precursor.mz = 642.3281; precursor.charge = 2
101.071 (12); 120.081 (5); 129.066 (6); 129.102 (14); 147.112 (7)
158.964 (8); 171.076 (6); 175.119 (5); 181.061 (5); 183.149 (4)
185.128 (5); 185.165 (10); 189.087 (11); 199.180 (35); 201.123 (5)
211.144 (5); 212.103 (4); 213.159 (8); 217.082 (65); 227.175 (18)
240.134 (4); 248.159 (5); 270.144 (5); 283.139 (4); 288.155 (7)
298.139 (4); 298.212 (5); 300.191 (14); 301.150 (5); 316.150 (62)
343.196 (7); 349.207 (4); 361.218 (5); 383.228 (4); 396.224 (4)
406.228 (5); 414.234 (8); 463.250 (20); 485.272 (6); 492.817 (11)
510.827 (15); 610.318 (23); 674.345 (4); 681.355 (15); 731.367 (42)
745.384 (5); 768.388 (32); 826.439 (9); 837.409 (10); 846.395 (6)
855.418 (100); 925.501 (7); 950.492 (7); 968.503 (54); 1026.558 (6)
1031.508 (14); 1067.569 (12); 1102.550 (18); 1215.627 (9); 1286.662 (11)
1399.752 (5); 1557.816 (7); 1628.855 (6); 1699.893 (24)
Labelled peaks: {"y1 +K": 147.112, "y2 +T": 248.159, "y3 +T": 349.207, "y4 +G": 406.228, "y5 +G": 463.250, "y6 +F": 610.318, "y7 +A": 681.355, "y8 +S": 768.388, "y9 +S": 855.418, "y10 +L": 968.503, "y11 +V": 1067.569, "b2 +TD": 217.082, "b3 +V": 316.150, "y1-H2O": 129.102, "y9-H2O": 837.409, "y10-H2O": 950.492, "b3-H2O": 298.139, "a2": 189.087, "a3": 288.155, "int(VL-CO)": 185.165, "int(LS)": 201.123, "int(VL)": 213.159, "int(VLS)": 300.191, "immonium F": 120.081}
Peptide call: TDVLSSAFGGTTK
Certainty: 0.99
Other contenders: none
Modifications: none
Elemental formula: C55H90N14O21
Calculated mass: 1282.6405 Da
Error: +0.9 ppm
Intensity explained: 57%
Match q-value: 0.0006
Protein match: Uncharacterized protein (NVIE_016740, A0A060HS03)
Location: 914-926
Taxon: Nitrososphaera viennensis
Residues the ladder does not order: T1-D2

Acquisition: The sample was prepared from Nitrososphaera viennensis EN76. Sample conditions: strain: EN76; material: membrane fraction; medium: freshwater medium with ammonium chloride and pyruvate; setting: continuous bioreactor culture; extract: n-dodecyl-beta-D-maltoside solubilised membrane proteins, gel bands. The sample was digested using trypsin. Acquisition was done on Q Exactive HF. Processing: isotope clusters collapsed and converted to charge 1; other peaks left as measured.